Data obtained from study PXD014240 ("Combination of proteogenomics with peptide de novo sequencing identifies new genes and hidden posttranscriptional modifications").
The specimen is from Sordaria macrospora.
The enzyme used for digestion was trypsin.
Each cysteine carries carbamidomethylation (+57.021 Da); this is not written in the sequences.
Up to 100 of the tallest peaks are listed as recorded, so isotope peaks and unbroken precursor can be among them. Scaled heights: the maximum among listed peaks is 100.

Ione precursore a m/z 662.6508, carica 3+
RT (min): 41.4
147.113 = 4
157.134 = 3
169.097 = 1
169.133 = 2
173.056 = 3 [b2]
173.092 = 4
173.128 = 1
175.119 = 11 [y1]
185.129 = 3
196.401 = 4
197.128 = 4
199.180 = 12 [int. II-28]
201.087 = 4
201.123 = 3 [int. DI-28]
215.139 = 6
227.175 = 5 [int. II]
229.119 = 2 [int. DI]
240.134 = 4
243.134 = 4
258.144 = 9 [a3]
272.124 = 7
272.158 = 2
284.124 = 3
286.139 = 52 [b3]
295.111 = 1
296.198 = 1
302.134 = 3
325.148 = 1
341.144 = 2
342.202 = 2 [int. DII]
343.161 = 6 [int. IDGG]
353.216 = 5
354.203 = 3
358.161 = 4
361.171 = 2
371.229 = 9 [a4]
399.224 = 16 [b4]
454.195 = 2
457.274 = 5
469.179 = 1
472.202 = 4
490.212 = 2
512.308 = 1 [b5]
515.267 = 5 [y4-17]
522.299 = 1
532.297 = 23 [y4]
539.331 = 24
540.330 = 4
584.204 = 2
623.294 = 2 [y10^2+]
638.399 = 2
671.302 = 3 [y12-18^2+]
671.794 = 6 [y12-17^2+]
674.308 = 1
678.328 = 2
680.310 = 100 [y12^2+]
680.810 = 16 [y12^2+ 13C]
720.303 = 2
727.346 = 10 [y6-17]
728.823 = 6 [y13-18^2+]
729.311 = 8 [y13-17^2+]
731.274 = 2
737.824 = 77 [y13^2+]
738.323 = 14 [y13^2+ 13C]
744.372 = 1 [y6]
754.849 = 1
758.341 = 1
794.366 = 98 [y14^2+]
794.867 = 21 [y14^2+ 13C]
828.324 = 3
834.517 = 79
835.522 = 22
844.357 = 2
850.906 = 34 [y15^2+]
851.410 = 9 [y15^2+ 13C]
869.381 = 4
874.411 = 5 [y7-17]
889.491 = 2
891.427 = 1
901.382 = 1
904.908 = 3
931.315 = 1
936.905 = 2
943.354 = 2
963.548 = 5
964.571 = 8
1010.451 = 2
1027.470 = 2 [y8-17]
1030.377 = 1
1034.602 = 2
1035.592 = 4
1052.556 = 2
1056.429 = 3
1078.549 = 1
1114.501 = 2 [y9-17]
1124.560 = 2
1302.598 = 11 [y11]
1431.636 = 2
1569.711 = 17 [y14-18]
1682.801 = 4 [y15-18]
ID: GDIIIDGGNSH(ox)FPDSNRR [fair, 75%]